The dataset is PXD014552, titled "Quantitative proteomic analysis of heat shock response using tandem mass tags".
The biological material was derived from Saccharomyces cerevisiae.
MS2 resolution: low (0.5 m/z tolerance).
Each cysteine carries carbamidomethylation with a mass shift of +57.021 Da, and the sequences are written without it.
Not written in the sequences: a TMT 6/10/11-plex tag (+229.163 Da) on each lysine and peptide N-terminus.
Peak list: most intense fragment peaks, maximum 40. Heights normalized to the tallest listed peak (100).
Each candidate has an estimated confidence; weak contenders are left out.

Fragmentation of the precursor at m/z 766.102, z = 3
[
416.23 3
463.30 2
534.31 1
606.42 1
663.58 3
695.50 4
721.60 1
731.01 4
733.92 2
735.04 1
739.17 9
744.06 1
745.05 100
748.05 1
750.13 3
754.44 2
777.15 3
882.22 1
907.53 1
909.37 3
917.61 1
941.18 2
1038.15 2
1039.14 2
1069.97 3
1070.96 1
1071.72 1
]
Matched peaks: none made
Plausible peptides: no confident match